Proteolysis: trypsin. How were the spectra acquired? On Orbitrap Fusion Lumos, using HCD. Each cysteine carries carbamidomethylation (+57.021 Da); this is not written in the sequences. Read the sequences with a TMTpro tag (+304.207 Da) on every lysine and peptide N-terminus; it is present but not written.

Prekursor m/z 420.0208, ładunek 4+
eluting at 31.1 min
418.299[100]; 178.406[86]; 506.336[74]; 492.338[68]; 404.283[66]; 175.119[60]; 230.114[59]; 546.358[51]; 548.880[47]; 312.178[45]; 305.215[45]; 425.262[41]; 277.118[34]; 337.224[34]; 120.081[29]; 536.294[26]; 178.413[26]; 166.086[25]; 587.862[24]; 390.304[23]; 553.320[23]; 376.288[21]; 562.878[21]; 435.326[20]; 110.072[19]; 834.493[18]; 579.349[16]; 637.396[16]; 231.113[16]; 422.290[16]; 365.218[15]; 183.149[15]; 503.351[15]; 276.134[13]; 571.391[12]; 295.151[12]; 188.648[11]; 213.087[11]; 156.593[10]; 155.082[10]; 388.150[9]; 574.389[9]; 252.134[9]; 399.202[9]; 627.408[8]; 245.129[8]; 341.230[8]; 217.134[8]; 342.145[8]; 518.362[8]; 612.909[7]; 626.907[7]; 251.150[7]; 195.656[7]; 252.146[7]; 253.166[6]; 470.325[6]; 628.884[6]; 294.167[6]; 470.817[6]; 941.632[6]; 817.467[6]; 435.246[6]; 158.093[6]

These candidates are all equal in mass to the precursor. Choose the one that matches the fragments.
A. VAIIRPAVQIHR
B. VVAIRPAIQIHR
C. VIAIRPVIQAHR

B

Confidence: 99%
Annotation: 175.119 [y1+] | 312.178 [y2+] | 156.593 [y2++] | 425.262 [y3+] | 553.320 [y4+] | 834.493 [y7+] | 587.862 [y10++] | 637.396 [y11++] | 404.283 [b1+] | 503.351 [b2+] | 574.389 [b3+] | 422.290 [b5++] | 470.817 [b6++] | 506.336 [b7++] | 562.878 [b8++] | 626.907 [b9++] | 158.093 [y1-NH3+] | 294.167 [y2-H2O+] | 295.151 [y2-NH3+] | 536.294 [y4-NH3+] | 817.467 [y7-NH3+] | 579.349 [y10-NH3++] | 628.884 [y11-NH3++] | 376.288 [a1+] | 341.230 [int(AIR)] | 110.072 [imm H] | 305.215 [whole tag] | 627.408 [b9++ iso1]